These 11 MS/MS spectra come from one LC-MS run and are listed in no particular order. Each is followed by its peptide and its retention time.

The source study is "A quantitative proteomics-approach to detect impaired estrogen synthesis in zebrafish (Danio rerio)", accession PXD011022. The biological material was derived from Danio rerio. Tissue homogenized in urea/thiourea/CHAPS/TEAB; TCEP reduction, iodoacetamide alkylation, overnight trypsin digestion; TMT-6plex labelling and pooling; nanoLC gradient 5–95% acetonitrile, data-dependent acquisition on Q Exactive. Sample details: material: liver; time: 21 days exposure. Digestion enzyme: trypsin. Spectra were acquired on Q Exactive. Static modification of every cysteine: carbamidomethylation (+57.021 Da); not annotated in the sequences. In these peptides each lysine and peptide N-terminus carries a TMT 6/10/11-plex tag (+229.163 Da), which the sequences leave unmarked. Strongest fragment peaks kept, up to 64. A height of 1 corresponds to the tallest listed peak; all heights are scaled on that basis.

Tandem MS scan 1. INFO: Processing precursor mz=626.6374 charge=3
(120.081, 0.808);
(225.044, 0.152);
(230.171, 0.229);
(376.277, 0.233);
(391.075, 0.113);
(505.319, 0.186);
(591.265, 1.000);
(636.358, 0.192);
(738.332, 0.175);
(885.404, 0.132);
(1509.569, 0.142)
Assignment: DMDFFLDEMEK
Conf.: confident, 99%
Ions assigned:
immonium F 120.081
whole tag 230.171
y1 376.277
y2 505.319
b3 591.265
y3 636.358
b4 738.332
b5 885.404
Retention time: 105.4 min

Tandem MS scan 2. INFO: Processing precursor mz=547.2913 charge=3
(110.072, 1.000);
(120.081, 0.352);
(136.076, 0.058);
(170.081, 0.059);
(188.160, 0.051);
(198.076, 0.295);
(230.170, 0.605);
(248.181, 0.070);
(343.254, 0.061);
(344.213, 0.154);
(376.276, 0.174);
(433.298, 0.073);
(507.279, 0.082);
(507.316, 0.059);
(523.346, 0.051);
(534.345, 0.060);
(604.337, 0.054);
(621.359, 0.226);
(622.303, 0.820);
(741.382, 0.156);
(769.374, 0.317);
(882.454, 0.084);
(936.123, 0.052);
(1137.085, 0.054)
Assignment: NYDFLHNMK
Conf.: confident, 99%
Ions assigned:
immonium H 110.072
immonium F 120.081
immonium Y 136.076
whole tag 230.170
b1 344.213
y1 376.276
b2 507.279
y2 507.316
y3-17 604.337
y3 621.359
b3 622.303
a4 741.382
b4 769.374
b5 882.454
Retention time: 43.7 min

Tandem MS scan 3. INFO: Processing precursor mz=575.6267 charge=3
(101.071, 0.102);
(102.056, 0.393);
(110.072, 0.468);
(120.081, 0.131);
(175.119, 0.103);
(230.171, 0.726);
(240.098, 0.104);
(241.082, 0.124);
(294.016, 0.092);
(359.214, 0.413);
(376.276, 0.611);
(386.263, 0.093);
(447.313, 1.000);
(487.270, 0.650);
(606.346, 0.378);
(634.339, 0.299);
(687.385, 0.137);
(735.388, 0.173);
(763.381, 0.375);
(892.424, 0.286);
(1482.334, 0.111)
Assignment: EQFEEEQEAK
Conf.: confident, 99%
Ions assigned:
immonium Q 101.071
immonium E 102.056
immonium F 120.081
whole tag 230.171
b1 359.214
y1 376.276
y2 447.313
b2 487.270
a3 606.346
b3 634.339
y4-17 687.385
a4 735.388
b4 763.381
b5 892.424
Retention time: 19.6 min

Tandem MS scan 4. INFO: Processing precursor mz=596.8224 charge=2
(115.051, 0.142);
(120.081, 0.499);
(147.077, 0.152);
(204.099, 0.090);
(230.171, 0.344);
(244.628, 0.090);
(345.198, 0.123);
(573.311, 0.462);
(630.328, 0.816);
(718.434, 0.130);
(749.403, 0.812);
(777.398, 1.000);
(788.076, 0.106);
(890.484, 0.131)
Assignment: WFGAAQQR
Conf.: confident, 98%
Ions assigned:
immonium F 120.081
whole tag 230.171
y5 573.311
y6 630.328
y7 777.398
b6 890.484
Retention time: 79.8 min

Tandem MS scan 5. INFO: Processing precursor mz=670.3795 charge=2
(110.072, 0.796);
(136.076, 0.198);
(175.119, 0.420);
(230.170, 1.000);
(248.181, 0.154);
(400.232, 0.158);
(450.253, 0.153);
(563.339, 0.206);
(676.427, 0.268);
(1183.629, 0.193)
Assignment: GYILYTPQR
Conf.: confident, 99%
Ions assigned:
immonium Y 136.076
y1 175.119
whole tag 230.170
y3 400.232
b2 450.253
b3 563.339
b4 676.427
Retention time: 34.4 min

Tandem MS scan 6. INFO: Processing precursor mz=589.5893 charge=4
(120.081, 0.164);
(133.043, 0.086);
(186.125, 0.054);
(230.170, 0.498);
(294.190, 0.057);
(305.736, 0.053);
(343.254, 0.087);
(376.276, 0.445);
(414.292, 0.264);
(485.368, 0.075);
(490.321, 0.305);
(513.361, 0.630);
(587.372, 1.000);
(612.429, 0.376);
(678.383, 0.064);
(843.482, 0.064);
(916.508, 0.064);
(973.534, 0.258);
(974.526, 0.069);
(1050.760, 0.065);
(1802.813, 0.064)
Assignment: IAVVCGSGLGLLADNVPNK
Conf.: confident, 99%
Ions assigned:
immonium C(cam) 133.043
whole tag 230.170
y3^2 294.190
b1 343.254
y1 376.276
b2 414.292
a3 485.368
y2 490.321
b3 513.361
y3 587.372
b4 612.429
b7 916.508
b8 973.534
Retention time: 83.2 min

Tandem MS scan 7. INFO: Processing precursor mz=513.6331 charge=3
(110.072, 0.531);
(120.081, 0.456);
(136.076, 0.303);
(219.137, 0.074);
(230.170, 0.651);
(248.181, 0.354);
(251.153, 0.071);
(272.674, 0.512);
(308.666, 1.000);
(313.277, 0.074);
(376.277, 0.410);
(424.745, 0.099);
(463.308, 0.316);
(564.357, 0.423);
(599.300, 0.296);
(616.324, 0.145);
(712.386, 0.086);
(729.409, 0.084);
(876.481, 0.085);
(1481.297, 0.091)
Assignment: RDDIFVTSK
Conf.: confident, 99%
Ions assigned:
immonium F 120.081
whole tag 230.170
b2^2 251.153
b3^2 308.666
y1 376.277
y2 463.308
y3 564.357
b3-17 599.300
b3 616.324
b4-17 712.386
b4 729.409
b5 876.481
Retention time: 26.3 min

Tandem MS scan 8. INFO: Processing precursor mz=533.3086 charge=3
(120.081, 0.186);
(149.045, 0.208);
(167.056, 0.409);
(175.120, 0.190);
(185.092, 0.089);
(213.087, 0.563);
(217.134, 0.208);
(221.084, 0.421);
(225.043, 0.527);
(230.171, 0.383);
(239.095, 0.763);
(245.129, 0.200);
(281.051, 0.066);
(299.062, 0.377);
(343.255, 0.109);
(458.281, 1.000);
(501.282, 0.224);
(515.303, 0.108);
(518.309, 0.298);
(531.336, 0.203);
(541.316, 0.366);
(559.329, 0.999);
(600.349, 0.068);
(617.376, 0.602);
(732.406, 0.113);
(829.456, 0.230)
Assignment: LDTPLPDVPFVR
Conf.: confident, 99%
Ions assigned:
immonium F 120.081
y1 175.120
int. PD-28 185.092
int. PD 213.087
int. PF-28 217.134
whole tag 230.171
int. PF 245.129
b1 343.255
b2 458.281
y4-17 501.282
y4 518.309
a3 531.336
b3-18 541.316
b3 559.329
y5-17 600.349
y5 617.376
y6 732.406
y7 829.456
Retention time: 81.1 min

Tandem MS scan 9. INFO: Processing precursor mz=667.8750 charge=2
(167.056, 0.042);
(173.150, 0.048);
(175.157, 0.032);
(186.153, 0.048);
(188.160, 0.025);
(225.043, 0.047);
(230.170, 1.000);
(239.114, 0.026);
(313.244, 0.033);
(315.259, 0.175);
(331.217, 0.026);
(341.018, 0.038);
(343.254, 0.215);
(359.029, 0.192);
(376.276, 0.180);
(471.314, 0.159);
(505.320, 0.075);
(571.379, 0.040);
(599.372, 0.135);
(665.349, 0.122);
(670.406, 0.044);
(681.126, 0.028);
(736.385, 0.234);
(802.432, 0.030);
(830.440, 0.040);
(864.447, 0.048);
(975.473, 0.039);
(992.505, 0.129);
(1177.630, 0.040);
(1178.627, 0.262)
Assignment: IQQACEK
Conf.: confident, 99%
Ions assigned:
whole tag 230.170
a1 315.259
b1 343.254
y1 376.276
b2 471.314
y2 505.320
a3 571.379
b3 599.372
y3 665.349
b4 670.406
y4 736.385
b5 830.440
y5 864.447
y6-17 975.473
y6 992.505
Retention time: 8.4 min

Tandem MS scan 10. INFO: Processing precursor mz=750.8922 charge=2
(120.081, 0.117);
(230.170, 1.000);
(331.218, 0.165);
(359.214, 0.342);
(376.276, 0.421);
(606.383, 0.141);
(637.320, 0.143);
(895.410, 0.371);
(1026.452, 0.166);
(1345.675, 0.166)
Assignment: EMFEEMVK
Conf.: confident, 99%
Ions assigned:
immonium F 120.081
whole tag 230.170
a1 331.218
b1 359.214
y1 376.276
y3 606.383
b3 637.320
b5 895.410
b6 1026.452
Retention time: 61.4 min

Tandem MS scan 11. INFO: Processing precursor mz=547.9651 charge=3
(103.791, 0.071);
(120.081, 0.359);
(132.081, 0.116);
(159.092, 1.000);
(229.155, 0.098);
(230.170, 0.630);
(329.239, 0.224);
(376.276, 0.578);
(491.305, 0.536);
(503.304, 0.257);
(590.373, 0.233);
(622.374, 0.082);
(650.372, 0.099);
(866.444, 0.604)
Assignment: VSSFTDWVDK
Conf.: confident, 99%
Ions assigned:
immonium F 120.081
immonium W 159.092
whole tag 230.170
b1 329.239
y1 376.276
y2 491.305
b3 503.304
y3 590.373
a4 622.374
b4 650.372
b6 866.444
Retention time: 72.8 min